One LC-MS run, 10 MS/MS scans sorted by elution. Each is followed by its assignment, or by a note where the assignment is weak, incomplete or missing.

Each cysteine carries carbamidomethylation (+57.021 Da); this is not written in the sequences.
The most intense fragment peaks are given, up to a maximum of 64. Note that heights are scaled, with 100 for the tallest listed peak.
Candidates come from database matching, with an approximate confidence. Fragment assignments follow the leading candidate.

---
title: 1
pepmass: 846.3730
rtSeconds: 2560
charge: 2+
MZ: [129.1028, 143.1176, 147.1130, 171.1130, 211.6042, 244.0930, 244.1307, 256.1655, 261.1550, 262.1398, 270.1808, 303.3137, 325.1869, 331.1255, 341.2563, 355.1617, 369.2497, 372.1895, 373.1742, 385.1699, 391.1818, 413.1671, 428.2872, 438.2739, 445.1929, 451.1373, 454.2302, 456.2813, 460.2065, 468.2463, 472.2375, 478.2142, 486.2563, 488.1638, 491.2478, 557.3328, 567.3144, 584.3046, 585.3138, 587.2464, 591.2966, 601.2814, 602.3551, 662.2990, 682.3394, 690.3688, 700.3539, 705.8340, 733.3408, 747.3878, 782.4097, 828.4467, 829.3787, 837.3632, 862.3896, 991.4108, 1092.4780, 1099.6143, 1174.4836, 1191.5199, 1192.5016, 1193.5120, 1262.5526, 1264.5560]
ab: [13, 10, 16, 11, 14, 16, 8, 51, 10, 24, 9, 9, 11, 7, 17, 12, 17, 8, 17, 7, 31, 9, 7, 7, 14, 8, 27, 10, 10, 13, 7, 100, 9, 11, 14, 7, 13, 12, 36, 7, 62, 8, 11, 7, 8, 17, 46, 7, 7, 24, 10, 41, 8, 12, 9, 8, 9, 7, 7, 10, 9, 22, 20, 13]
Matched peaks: 147.1130 y1+, 261.1550 y2+, 491.2478 y4+, 1191.5199 y10+, 1262.5526 y11+, 244.0930 b2+, 331.1255 b3+, 129.1028 y1-H2O+, 244.1307 y2-NH3+, 372.1895 y3-H2O+, 373.1742 y3-NH3+, 1174.4836 y10-NH3+, 413.1671 b4-NH3+, 837.3632 p-H2O++
Candidate: QDSVANNEEDVTENK 0.99

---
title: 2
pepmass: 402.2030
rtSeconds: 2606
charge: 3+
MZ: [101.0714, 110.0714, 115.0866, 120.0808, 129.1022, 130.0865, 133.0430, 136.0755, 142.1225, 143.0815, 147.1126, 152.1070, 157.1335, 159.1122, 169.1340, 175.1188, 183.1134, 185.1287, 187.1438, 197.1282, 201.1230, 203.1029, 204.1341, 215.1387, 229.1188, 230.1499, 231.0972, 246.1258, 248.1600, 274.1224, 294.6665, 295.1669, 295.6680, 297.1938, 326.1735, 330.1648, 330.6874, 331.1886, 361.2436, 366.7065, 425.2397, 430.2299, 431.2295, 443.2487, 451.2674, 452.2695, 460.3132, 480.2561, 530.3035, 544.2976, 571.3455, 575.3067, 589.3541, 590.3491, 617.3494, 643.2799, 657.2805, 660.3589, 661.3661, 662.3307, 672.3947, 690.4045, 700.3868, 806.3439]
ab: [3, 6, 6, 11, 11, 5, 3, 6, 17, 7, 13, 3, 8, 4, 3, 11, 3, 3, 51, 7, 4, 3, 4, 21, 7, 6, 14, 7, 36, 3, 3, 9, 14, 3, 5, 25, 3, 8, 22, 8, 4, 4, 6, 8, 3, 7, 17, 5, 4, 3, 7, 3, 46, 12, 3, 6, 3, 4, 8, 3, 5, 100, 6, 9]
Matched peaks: 175.1188 y1+, 643.2799 y5+, 806.3439 y6+, 215.1387 b2+, 197.1282 b2-H2O+, 187.1438 a2+, 110.0714 imm. H, 136.0755 imm. Y
Candidate: TIAIYSHEDR 0.90

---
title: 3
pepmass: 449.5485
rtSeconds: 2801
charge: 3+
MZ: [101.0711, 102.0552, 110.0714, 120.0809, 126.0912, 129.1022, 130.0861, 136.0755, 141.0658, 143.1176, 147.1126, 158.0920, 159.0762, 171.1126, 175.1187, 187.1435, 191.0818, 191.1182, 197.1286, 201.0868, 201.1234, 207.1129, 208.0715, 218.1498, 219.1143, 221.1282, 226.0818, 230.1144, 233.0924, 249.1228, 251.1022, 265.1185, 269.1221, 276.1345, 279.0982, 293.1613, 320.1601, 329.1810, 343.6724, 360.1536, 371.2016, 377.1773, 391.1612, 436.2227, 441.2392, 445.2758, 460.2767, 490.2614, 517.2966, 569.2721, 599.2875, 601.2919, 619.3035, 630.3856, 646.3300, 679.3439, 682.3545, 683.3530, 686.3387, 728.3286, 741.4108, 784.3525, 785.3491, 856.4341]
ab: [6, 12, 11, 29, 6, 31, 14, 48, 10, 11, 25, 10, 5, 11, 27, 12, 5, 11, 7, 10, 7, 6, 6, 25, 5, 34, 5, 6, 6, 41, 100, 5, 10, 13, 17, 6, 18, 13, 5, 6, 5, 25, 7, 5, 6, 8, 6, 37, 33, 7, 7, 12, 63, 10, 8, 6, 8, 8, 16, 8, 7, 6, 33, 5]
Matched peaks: 147.1126 y1+, 371.2016 y3+, 646.3300 y5+, 129.1022 y1-H2O+, 130.0861 y1-NH3+, 226.0818 b2-H2O+, 102.0552 a1+, 101.0711 imm. Q, 110.0714 imm. H, 120.0809 imm. F
Candidate: ENEVASAFQSHK 0.90

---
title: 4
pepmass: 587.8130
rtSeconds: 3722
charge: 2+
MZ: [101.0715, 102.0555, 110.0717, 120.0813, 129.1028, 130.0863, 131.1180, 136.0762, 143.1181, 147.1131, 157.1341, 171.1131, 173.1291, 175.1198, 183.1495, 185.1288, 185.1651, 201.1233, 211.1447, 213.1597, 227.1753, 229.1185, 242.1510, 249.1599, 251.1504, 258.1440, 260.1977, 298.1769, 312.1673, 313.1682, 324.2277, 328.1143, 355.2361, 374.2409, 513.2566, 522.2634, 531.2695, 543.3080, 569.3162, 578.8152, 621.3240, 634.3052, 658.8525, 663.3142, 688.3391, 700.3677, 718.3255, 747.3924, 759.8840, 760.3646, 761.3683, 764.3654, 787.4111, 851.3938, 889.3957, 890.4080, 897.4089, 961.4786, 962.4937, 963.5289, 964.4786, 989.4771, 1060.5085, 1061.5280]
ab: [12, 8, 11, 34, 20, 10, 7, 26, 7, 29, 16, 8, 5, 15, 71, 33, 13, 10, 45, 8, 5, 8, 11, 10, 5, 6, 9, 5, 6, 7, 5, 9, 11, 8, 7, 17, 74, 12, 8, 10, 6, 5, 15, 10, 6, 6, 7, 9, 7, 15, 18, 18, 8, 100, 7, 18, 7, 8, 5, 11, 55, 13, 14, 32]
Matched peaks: 147.1131 y1+, 260.1977 y2+, 374.2409 y4+, 663.3142 y6+, 764.3654 y7+, 851.3938 y8+, 964.4786 y9+, 1061.5280 y10+, 531.2695 y10++, 211.1447 b2+, 324.2277 b3+, 129.1028 y1-H2O+, 130.0863 y1-NH3+, 522.2634 y10-H2O++, 897.4089 b9-H2O+, 183.1495 a2+, 143.1181 internal-GL-CO, 171.1131 internal-GL, 173.1291 internal-LS-CO, 201.1233 internal-LS, 298.1769 internal-PLS, 102.0555 imm. E
Candidate: IPLSTCEGGLK 0.99

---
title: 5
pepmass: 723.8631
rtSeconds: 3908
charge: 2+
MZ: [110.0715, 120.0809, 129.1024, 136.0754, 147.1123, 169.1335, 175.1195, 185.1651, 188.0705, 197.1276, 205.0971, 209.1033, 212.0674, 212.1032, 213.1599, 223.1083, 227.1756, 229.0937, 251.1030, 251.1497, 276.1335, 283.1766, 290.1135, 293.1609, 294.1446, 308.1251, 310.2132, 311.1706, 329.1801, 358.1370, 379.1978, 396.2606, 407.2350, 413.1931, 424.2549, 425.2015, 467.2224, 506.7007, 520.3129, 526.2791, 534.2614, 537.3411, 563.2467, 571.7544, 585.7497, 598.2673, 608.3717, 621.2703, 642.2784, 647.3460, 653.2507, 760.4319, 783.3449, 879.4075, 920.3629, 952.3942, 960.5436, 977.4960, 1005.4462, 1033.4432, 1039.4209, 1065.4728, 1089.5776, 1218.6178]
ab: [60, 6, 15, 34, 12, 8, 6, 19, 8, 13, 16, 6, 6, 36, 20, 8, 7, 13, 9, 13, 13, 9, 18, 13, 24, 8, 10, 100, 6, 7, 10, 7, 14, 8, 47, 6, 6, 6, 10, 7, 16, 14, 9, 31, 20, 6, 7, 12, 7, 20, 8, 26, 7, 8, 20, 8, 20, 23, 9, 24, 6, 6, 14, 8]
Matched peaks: 175.1195 y1+, 534.2614 y5+, 647.3460 y6+, 760.4319 y7+, 960.5436 y9+, 1089.5776 y10+, 1218.6178 y11+, 229.0937 b2+, 358.1370 b3+, 212.0674 b2-NH3+, 783.3449 b7-NH3+
Candidate: NNEESILITNGSR 0.90

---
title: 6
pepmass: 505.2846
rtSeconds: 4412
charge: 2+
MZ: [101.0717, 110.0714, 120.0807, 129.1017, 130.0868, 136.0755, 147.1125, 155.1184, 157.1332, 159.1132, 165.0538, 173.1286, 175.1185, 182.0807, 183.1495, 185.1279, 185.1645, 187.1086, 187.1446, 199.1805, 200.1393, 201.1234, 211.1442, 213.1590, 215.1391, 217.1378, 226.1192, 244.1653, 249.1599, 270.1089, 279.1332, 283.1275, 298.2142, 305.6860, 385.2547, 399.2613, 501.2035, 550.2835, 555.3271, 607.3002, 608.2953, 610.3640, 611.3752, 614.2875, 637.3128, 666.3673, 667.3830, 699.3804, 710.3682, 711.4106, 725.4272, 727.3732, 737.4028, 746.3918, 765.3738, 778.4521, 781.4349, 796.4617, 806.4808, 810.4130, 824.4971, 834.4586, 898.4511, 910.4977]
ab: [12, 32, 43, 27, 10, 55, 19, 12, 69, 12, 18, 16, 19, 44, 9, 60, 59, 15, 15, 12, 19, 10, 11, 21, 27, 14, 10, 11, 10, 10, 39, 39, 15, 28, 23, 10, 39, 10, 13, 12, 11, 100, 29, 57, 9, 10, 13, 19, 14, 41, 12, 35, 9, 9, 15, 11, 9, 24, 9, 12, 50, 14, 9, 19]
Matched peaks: 147.1125 y1+, 710.3682 y6+, 910.4977 y8+, 187.1086 b2+, 129.1017 y1-H2O+, 130.0868 y1-NH3+, 159.1132 a2+, 136.0755 imm. Y
Candidate: VSIAEIYSK 0.90

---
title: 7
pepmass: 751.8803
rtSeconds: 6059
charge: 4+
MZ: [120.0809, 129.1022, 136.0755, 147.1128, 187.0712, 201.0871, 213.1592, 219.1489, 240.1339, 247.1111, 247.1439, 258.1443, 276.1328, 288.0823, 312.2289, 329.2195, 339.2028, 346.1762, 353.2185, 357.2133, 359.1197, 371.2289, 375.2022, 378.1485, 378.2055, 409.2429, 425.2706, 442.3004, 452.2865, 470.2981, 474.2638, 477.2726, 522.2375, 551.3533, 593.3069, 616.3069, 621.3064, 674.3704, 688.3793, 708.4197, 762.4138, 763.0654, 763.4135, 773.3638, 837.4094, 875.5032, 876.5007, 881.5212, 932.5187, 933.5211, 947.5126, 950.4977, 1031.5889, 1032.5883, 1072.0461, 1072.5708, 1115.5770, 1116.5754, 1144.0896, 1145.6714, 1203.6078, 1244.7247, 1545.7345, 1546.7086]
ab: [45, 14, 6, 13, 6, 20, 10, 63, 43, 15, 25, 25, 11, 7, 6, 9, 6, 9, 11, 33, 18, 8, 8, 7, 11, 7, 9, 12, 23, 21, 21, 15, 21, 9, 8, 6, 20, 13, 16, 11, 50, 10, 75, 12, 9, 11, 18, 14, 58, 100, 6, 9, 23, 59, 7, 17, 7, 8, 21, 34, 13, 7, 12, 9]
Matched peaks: 147.1128 y1+, 674.3704 y6+, 1545.7345 y13+, 773.3638 y13++, 837.4094 y14++, 950.4977 y16++, 1072.0461 y19++, 1115.5770 y20++, 1144.0896 y21++, 763.0654 y21+++, 247.1439 b2+, 129.1022 y1-H2O+, 329.2195 y3-H2O+, 219.1489 a2+, 240.1339 internal-IGS-H2O, 258.1443 internal-IGS, 288.0823 internal-DGD, 357.2133 internal-GSVI, 359.1197 internal-ADGD, 120.0809 imm. F
Candidate: FVADGDIGSGSVIIKPFVDM[+15.9949]EHPETSIK 0.90

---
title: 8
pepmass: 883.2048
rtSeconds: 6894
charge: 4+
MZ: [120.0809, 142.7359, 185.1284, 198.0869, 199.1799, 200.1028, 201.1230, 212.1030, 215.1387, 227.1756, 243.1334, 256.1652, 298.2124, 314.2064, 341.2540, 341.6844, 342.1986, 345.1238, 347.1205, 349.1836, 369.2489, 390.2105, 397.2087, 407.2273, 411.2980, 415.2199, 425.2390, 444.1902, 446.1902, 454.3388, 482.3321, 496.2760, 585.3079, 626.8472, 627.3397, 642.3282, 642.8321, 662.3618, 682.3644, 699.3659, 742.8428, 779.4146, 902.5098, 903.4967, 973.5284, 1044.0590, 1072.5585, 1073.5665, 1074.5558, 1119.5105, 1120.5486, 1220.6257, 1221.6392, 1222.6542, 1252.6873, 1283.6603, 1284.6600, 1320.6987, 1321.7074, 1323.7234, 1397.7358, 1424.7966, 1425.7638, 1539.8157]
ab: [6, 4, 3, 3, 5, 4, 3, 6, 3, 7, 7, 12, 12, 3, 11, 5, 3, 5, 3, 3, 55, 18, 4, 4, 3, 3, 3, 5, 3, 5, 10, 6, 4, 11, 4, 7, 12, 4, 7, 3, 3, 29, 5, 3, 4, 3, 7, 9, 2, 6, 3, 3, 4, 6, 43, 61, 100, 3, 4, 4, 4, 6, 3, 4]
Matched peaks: 585.3079 y5+, 682.3644 y6+, 341.6844 y6++, 779.4146 y7+, 390.2105 y7++, 200.1028 b2+, 120.0809 imm. F
Candidate: AQNEFDDLIAAQQNAINRPNAPVFIPPPAQNR 0.60

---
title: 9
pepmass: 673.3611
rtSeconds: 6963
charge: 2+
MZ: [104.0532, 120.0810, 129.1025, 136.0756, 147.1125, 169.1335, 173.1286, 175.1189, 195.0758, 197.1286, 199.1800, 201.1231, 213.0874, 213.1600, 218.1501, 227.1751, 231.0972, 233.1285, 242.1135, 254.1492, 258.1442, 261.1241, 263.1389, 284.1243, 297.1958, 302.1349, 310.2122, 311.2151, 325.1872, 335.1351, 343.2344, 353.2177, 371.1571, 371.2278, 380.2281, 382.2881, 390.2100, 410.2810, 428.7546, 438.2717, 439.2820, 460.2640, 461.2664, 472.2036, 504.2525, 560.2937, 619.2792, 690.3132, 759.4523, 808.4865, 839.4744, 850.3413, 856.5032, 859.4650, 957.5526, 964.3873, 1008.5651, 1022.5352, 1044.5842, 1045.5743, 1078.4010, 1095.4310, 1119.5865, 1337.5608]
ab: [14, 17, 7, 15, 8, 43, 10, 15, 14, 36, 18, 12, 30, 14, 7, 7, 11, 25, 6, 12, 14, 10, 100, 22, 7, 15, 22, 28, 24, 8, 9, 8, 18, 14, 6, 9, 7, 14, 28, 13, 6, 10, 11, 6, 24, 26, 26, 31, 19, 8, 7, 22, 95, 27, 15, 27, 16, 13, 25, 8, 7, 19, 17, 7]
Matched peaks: 175.1189 y1+, 759.4523 y6+, 380.2281 y6++, 856.5032 y7+, 428.7546 y7++, 957.5526 y8+, 1044.5842 y9+, 231.0972 b2+, 302.1349 b3+, 839.4744 y7-NH3+, 213.0874 b2-H2O+, 284.1243 b3-H2O+, 371.1571 b4-H2O+, 472.2036 b5-H2O+, 325.1872 internal-PIN, 438.2717 internal-PINL, 120.0810 imm. F
Candidate: [+42.0106]-STASTPPINLFR 0.99

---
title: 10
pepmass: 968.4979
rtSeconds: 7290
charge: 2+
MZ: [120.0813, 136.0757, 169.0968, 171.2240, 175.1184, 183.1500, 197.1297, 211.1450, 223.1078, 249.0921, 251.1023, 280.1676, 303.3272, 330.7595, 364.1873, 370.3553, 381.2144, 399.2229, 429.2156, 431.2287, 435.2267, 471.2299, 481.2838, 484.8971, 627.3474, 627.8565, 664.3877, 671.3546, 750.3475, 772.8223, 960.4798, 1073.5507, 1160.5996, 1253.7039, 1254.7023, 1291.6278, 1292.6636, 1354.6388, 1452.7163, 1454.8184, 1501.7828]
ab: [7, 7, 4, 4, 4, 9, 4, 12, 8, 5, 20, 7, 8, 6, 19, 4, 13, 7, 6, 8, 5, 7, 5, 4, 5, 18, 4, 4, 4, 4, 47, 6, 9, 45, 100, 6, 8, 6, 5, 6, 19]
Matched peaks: 750.3475 y6+, 960.4798 y8+, 1160.5996 y10+, 1291.6278 y11+, 1501.7828 y13+, 251.1023 b2+, 364.1873 b3+, 435.2267 b4+, 1073.5507 b10+, 627.3474 b6-H2O+, 223.1078 a2+, 429.2156 internal-PIMS, 136.0757 imm. Y
Candidate: SYLAPIMSIPLNDCTLK 0.99

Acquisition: Proteins were proteolysed with trypsin. Note that fragmentation was by HCD.